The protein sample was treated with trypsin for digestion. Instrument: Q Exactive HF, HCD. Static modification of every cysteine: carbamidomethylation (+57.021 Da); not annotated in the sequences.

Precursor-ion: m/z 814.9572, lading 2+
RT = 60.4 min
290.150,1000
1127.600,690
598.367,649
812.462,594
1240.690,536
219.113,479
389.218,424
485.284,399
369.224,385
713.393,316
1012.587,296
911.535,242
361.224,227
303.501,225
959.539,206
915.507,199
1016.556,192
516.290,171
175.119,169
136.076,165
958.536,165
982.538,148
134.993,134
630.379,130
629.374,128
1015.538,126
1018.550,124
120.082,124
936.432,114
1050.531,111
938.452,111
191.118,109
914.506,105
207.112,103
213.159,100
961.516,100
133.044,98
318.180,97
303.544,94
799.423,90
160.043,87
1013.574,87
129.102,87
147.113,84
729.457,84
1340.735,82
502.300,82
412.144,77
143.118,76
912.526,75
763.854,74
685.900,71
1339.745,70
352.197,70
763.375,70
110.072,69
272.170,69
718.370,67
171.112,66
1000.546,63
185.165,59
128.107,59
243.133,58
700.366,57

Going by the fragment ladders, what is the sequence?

The precursor's neutral mass is 1627.900 Da, given m/z 814.9572 and charge 2+.

y series from the C-terminal end, starting value H2O + H+ (19.018):
y1 175.119: +156.101 = R
y 485.284: +310.165 = an unread stretch
y 598.367: +113.083 = L/I
y 713.393: +115.026 = D
y 812.462: +99.069 = V
y 911.535: +99.073 = V
y 1012.587: +101.052 = T
y 1127.600: +115.013 = D
y 1240.690: +113.090 = L/I
How far from the last y ion to MH+? 388.22 = an unread stretch

b series, N-terminal end first, starting from the mass of a proton (1.007):
b2 219.113: +218.106 = a gap that fits A + F (order open)
b3 290.150: +71.037 = A
b4 389.218: +99.068 = V
b5 502.300: +113.082 = L/I
b7 718.370: +216.070 = a gap that fits D + T, or E + S (order open)

Putting the steps together: {218.106}AVLDTVVDL{310.165}R. This is not a full sequence. Read L as L or I.

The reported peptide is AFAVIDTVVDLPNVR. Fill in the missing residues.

- AF: calculated 218.106, observed 218.106
- PNV: calculated 310.164, observed 310.165
Its calculated mass is 1627.893 Da, and the precursor gives 1627.900.

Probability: 0.99
Fragment ions:
  120.082 immonium F
  143.118 int. AV-CO
  171.112 int. AV
  175.119 y1
  185.165 int. VI-CO
  191.118 a2
  213.159 int. VI
  219.113 b2
  290.150 b3
  318.180 int. FAV
  361.224 a4
  389.218 b4
  485.284 y4
  502.300 b5
  598.367 y5
  700.366 b7-H2O
  713.393 y6
  718.370 b7
  812.462 y7
  911.535 y8
  1012.587 y9
  1127.600 y10
  1240.690 y11